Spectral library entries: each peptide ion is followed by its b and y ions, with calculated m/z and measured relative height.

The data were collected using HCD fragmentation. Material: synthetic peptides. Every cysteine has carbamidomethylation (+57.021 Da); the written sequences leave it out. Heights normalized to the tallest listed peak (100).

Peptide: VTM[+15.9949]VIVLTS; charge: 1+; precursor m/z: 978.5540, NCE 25
<peaks>
    320.182 = 1 y3
    348.159 = 27 b3
    447.227 = 62 b4
    560.311 = 100 b5
    659.380 = 91 b6
    772.464 = 46 b7
    873.511 = 20 b8
</peaks>

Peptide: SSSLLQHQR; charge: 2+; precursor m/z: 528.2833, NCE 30
<peaks>
    175.071 = 17 b2
    175.119 = 18 y1
    262.103 = 22 b3
    284.651 = 5 y4^2
    303.178 = 31 y2
    341.193 = 20 y5^2
    375.187 = 22 b4
    397.735 = 33 y6^2
    440.236 = 61 y3
    441.251 = 62 y7^2
    484.767 = 24 y8^2
    488.271 = 10 b5
    568.295 = 95 y4
    616.330 = 3 b6
    681.379 = 100 y5
    753.389 = 8 b7
    794.463 = 26 y6
    881.495 = 40 y7
</peaks>

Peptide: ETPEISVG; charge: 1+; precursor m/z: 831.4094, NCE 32
<peaks>
    175.108 = 30 y2
    231.098 = 32 b2
    262.140 = 11 y3
    328.150 = 37 b3
    375.224 = 29 y4
    457.193 = 74 b4
    570.277 = 32 b5
    601.319 = 100 y6
    657.309 = 15 b6
</peaks>

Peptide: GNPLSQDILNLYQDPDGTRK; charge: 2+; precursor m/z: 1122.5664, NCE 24
<peaks>
    461.283 = 36 y4
    673.363 = 100 y6
    788.390 = 9 y7
    825.410 = 9 b8
    916.448 = 9 y8
    1037.034 = 55 y18^2
    1079.512 = 27 y9
    1192.596 = 9 y10
    1306.639 = 27 y11
    1419.723 = 18 y12
    1532.807 = 9 y13
    1571.770 = 27 b14
</peaks>

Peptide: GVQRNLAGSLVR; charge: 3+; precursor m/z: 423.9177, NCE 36
<peaks>
    157.097 = 7 b2
    175.119 = 40 y1
    274.187 = 15 y2
    334.696 = 3 b6^2
    387.271 = 13 y3
    441.257 = 15 b4
    474.303 = 13 y4
    493.299 = 5 y9^2
    531.325 = 100 y5
    548.317 = 8 b11^2
    555.300 = 38 b5
    557.328 = 29 y10^2
    602.362 = 40 y6
    668.384 = 13 b6
    715.446 = 4 y7
    796.442 = 2 b8
    829.489 = 8 y8
</peaks>

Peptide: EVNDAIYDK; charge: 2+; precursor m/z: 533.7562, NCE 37
<peaks>
    147.113 = 34 y1
    229.118 = 8 b2
    262.140 = 62 y2
    425.203 = 100 y3
    538.287 = 27 y4
    609.324 = 27 y5
    724.351 = 17 y6
    838.394 = 25 y7
    937.463 = 1 y8
</peaks>

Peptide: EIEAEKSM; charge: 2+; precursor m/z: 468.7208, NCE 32
<peaks>
    150.058 = 48 y1
    237.090 = 29 y2
    243.134 = 24 b2
    365.185 = 100 y3
    404.199 = 5 y7^2
    494.228 = 50 y4
    565.265 = 67 y5
    694.308 = 64 y6
</peaks>

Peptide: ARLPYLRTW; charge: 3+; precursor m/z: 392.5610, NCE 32
<peaks>
    205.097 = 8 y1
    228.146 = 44 b2
    306.145 = 8 y2
    341.230 = 100 b3
    435.769 = 3 b7^2
    438.282 = 2 b4
    462.246 = 30 y3
    575.330 = 70 y4
    601.346 = 18 b5
    738.393 = 18 y5
</peaks>